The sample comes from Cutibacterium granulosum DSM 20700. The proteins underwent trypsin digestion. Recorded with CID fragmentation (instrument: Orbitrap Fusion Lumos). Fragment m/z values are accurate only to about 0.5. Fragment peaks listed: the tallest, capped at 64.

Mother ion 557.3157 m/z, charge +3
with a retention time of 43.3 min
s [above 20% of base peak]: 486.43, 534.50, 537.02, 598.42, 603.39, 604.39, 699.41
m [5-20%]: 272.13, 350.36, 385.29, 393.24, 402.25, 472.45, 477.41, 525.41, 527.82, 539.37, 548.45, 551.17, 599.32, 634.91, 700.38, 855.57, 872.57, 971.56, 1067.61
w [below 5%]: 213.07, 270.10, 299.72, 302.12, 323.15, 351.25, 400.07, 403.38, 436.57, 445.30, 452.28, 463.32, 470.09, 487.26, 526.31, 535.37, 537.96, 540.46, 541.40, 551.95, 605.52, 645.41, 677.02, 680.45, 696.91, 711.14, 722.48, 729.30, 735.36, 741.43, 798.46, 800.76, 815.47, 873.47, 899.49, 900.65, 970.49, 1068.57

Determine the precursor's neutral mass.
The expression (m/z − 1.00728) × 3 evaluates to 1668.925 Da.

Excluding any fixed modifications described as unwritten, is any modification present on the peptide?
None.

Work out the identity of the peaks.
y_4 (402.25), y_6 +PV (598.42), y_6^2 (299.72), y_7 +T (699.41), y_8 +V (798.46), y_9 +G (855.57), y_10 +D (970.49), y_11 +P (1067.61), y_11^2 (534.50), b_4 (393.24), b_6 +PL (603.39), b_8 +PD (815.47), b_9 +G (872.57), b_10 +V (971.56), b_10^2 (486.43), b_11^2 +T (537.02), b_13^2 +PV (634.91), y_11-H2O^2 (525.41), b_11-H2O^2 (527.82), y_4 M+1 (403.38), y_6 M+1 (599.32), b_6 M+1 (604.39), b_9 M+1 (873.47), y_11 M+1 (1068.57)

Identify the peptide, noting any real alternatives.
HGVVPLPDGVTPVGPTK, 0.99